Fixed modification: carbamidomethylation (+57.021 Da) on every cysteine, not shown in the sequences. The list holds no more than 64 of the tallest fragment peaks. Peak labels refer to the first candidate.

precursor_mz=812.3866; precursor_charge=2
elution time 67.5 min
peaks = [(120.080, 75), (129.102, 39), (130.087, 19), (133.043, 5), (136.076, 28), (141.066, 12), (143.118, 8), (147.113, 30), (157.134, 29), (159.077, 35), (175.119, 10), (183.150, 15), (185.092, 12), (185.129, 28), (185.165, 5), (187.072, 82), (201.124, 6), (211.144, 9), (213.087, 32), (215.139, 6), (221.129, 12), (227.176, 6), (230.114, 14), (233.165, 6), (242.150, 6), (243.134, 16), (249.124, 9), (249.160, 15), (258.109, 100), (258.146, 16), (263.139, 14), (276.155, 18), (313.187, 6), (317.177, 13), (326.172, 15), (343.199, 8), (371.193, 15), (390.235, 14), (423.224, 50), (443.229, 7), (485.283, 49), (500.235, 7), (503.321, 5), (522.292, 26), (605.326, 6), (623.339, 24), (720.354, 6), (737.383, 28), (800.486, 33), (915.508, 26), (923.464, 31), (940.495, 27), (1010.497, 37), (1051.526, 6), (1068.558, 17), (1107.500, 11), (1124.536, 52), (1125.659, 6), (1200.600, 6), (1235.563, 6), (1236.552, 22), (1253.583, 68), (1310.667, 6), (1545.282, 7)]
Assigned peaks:
* 147.11 = y1
* 276.16 = y2
* 423.22 = y3
* 522.29 = y4
* 623.34 = y5
* 737.38 = y6
* 923.46 = y7
* 1010.50 = y8
* 1124.54 = y9
* 1253.58 = y10
* 187.07 = b2
* 258.11 = b3
* 371.19 = b4
* 500.24 = b5
* 129.10 = y1-H2O
* 130.09 = y1-NH3
* 258.15 = y2-H2O
* 605.33 = y5-H2O
* 720.35 = y6-NH3
* 1235.56 = y10-H2O
* 1236.55 = y10-NH3
* 159.08 = a2
* 230.11 = a3
* 343.20 = a4
* 157.13 = AL-CO internal
* 185.13 = AL internal
* 201.12 = TV internal
* 215.14 = LE-CO internal
* 243.13 = LE internal
* 120.08 = imm. F
Rank 1: N[Deamidated]AALENSWNTVFEK (confidence 0.98)
Mods: deamidation on N1 | Error: +0.6 ppm | Intensity explained: 66% | Bond coverage: 12 of 13 | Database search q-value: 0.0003 | From protein: Transketolase (tkt, A0A0B7GWP7) | Protein positions: 302-315 | Order not shown by the fragments: N1-A2

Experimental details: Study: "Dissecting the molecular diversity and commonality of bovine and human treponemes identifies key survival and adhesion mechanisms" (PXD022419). Recorded for this sample: organism: Treponema phagedenis; material: cell pellet. Cleaved with trypsin. What were the spectra measured on? Q Exactive.